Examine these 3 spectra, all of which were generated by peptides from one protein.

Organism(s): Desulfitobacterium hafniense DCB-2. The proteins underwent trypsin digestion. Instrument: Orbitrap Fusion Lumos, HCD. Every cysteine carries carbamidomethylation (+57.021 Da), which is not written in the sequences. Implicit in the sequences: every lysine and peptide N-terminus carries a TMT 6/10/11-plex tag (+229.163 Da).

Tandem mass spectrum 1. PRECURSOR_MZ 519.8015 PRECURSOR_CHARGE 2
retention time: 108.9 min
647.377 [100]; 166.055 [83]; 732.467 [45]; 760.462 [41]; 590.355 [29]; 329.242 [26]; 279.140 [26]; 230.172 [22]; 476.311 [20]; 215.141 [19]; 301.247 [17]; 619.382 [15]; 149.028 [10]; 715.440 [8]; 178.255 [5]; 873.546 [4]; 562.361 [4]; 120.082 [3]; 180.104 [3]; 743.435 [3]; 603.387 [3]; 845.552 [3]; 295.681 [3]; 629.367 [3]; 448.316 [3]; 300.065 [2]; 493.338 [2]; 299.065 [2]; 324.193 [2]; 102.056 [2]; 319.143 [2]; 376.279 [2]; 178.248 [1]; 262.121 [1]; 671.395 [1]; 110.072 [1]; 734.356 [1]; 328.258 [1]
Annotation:
166.055	y1 +M[Oxidation]
279.140	y2 +L
329.242	b1 +V
476.311	b2 +F
590.355	b3 +N
647.377	b4 +G
760.462	b5 +L
873.546	b6 +L
102.056	y1-CH4SO
215.141	y2-CH4SO
629.367	b4-H2O
743.435	b5-NH3
301.247	a1
448.316	a2
562.361	a3
619.382	a4
732.467	a5
845.552	a6
262.121	int FN
319.143	int FNG
120.082	imm. F
230.172	whole tag
Candidate sequences:
1) VFNGLLM[Oxidation]: high, 99%

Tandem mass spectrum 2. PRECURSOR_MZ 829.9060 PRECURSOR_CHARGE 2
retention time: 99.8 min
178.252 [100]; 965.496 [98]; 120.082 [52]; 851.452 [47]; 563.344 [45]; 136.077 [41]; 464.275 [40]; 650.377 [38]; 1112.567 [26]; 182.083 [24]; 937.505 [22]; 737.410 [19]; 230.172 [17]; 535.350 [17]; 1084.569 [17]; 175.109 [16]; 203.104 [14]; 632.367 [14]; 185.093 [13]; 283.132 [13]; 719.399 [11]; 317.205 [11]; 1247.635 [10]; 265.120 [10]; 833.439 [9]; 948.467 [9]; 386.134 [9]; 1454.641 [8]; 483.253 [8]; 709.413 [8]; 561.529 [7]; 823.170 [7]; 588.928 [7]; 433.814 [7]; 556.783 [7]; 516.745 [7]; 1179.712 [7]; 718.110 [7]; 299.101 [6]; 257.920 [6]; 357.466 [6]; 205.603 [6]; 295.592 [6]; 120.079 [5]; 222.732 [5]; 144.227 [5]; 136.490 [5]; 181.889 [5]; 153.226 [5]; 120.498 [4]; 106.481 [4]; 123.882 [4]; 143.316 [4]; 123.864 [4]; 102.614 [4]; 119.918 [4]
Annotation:
182.083	y1 +Y
283.132	y2 +T
317.205	b1 +S
464.275	b2 +F
563.344	b3 +V
650.377	b4 +S
737.410	b5 +S
851.452	b6 +N
965.496	b7 +N
1112.567	b8 +F
265.120	y2-H2O
632.367	b4-H2O
719.399	b5-H2O
833.439	b6-H2O
948.467	b7-NH3
535.350	a3
709.413	a5
937.505	a7
1084.569	a8
175.109	int TT-CO
185.093	int TT-H2O
203.104	int TT
120.082	imm. F
136.077	imm. Y
230.172	whole tag
Candidate sequences:
1) SFVSSNNFYTTY: high, 99%

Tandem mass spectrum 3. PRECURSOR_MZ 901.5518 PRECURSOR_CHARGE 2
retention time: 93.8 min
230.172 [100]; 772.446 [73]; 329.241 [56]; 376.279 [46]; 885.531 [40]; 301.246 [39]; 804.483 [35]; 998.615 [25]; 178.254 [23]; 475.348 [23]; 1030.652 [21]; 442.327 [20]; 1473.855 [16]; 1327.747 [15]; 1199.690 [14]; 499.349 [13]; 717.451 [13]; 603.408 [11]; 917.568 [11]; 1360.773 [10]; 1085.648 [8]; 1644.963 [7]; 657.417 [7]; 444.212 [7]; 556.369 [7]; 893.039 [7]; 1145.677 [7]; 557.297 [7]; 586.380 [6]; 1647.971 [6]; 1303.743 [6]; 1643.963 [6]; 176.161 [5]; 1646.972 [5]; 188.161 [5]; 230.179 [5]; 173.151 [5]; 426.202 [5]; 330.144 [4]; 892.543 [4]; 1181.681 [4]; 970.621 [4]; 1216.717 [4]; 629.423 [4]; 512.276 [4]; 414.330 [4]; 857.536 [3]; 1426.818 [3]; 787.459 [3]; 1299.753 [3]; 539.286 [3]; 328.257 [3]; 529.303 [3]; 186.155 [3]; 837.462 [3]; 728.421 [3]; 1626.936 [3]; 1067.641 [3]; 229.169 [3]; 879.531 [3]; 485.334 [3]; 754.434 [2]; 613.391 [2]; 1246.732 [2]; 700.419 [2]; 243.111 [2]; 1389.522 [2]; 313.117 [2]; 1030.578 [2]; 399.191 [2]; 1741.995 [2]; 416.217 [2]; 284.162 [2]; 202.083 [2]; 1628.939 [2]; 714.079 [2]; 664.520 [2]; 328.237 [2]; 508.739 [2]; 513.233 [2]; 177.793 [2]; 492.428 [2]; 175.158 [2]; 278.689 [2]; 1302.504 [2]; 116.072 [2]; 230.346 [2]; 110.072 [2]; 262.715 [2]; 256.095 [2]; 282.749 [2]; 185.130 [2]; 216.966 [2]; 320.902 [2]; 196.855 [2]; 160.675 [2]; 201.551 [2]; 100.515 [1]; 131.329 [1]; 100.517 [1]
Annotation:
376.279	y1 +K
475.348	y2 +V
603.408	y3 +Q
717.451	y4 +N
804.483	y5 +S
917.568	y6 +I
1030.652	y7 +L
1145.677	y8 +D
1246.732	y9 +T
1303.743	y10 +G
1360.773	y11 +G
1473.855	y12 +L
329.241	b1 +V
442.327	b2 +L
499.349	b3 +G
556.369	b4 +G
657.417	b5 +T
772.446	b6 +D
885.531	b7 +L
998.615	b8 +I
1085.648	b9 +S
1199.690	b10 +N
1327.747	b11 +Q
1426.818	b12 +V
586.380	y3-NH3
700.419	y4-NH3
787.459	y5-NH3
728.421	y12-H2O²⁺
754.434	b6-H2O
1067.641	b9-H2O
1181.681	b10-H2O
301.246	a1
414.330	a2
629.423	a5
857.536	a7
970.621	a8
1299.753	a11
892.543	precursor-H2O²⁺
893.039	precursor-NH3²⁺
202.083	int SN
243.111	int NQ
330.144	int SNQ
230.172	whole tag
Candidate sequences:
1) VLGGTDLISNQVK: high, 99%

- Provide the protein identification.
  Ig domain protein group 2 domain protein (Dhaf_4476, B8FWI0).

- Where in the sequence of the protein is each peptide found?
  VFNGLLM (77-83), SFVSSNNFYTTY (441-452), VLGGTDLISNQVK (453-465).

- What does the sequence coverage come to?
  Coverage 6% (32/570 residues).